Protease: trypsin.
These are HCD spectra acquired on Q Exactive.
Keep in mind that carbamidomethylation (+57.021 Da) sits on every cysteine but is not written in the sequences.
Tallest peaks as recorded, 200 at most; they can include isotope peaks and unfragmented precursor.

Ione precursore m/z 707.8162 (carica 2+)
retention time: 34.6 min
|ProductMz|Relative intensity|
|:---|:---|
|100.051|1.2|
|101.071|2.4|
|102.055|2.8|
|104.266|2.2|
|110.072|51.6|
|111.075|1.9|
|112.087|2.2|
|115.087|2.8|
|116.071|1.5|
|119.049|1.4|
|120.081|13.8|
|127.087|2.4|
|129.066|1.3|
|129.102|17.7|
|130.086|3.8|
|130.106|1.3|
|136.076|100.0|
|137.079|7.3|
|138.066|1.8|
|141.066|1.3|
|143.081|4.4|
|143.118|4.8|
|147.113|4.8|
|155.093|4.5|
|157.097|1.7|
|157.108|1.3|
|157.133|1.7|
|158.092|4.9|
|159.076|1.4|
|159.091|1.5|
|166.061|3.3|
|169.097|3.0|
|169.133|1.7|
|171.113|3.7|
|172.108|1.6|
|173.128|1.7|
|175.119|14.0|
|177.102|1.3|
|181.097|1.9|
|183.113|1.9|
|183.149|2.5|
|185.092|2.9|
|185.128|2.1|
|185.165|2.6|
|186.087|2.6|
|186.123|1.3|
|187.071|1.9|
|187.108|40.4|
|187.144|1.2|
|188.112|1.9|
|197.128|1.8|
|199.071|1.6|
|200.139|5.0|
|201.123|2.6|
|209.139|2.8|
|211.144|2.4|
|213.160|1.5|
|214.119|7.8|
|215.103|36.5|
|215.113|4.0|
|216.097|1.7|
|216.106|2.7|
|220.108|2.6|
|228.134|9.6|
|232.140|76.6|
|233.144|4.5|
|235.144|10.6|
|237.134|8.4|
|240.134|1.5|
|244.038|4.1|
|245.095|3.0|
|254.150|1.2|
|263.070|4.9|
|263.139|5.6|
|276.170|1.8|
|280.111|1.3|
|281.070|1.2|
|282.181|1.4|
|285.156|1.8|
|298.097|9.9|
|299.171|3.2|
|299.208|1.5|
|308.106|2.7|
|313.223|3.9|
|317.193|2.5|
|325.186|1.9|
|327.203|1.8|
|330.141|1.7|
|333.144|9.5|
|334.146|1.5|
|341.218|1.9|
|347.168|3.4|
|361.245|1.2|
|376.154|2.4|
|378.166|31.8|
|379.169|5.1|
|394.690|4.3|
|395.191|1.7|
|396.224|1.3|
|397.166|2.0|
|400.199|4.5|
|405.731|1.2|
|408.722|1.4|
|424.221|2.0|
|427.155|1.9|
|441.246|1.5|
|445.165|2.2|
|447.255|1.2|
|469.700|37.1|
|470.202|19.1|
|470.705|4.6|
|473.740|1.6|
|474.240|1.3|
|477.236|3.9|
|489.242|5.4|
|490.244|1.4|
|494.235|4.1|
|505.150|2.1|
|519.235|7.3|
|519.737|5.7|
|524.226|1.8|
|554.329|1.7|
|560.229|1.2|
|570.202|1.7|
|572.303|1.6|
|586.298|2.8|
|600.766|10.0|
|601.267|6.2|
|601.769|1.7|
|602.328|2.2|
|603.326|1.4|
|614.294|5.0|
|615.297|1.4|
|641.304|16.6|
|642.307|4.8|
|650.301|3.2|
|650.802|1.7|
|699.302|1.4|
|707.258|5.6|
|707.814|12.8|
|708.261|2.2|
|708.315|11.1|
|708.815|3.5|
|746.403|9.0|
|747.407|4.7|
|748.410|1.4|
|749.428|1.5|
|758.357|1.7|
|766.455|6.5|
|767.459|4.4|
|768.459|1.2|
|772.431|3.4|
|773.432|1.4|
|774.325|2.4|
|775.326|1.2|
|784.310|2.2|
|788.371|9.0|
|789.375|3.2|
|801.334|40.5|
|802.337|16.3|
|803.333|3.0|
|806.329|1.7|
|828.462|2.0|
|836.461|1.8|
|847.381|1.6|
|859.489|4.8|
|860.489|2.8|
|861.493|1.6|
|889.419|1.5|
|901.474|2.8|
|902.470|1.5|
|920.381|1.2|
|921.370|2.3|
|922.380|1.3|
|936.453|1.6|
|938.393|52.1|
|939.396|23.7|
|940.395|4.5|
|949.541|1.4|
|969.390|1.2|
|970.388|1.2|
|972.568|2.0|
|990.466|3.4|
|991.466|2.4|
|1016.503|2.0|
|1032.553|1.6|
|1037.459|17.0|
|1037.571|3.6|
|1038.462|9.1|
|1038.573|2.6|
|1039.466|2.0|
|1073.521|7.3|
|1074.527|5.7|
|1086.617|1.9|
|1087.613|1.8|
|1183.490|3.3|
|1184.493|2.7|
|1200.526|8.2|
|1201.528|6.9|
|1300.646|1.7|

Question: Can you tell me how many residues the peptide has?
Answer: The peptide has 11 residues.

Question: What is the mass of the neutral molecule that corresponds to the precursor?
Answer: M = (m/z − 1.00728) × 2 = 1413.618 Da.

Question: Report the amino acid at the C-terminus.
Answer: Arginine, i.e. R.

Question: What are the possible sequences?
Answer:
  DVYVHCFFDGR 99%

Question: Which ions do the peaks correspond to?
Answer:
136.076 imm Y
232.140 y2
938.393 y7
110.072 imm H
801.334 y6
187.108 a2
469.700 y7++
215.103 b2
378.166 b3
939.396 y7 iso1
470.202 y7++ iso1
1037.459 y8
641.304 y5
802.337 y6 iso1
175.119 y1
120.081 imm F
707.814 precursor++
708.315 precursor++ iso1
235.144 VY-CO internal
600.766 y9++
298.097 HC internal
1038.462 y8 iso1
237.134 VH internal
1200.526 y9
519.235 y8++
137.079 imm Y iso1
1201.528 y9 iso1
601.267 y9++ iso1
519.737 y8++ iso1
263.139 VY internal
379.169 b3 iso1
614.294 b5
158.092 y1-NH3
642.307 y5 iso1
470.705 y7++ iso2
400.199 YVH internal
940.395 y7 iso2
233.144 y2 iso1
494.235 y4
215.113 y2-NH3
477.236 b4
708.815 precursor++ iso2
347.168 y3
1183.490 b9
650.301 y10++
803.333 y6 iso2
586.298 a5
209.139 VH-CO internal
216.106 b2 iso1
308.106 CF internal
1184.493 b9 iso1
774.325 b6
921.370 y7-NH3
784.310 y6-NH3
112.087 imm R-NH3
445.165 HCF internal
397.166 VHC internal
1039.466 y8 iso2
188.112 a2 iso1
111.075 imm H iso1
330.141 y3-NH3
570.202 CFFD internal
650.802 y10++ iso1
601.769 y9++ iso2
615.297 b5 iso1
699.302 precursor-NH3++
280.111 CF-CO internal
157.108 y1-H2O
922.380 y7-NH3 iso1
920.381 y7-H2O
560.229 YVHC internal
775.326 b6 iso1
Likely co-fragmented peptide: AAALNIIPTTTGAAK (2+, m/z 706.91): b2 143.081, y1 147.113, b3 214.119, b4 327.203, b5 441.246, y5 447.255, b6 554.329, y8 746.403, y9 859.489, y10 972.568, y11 1086.617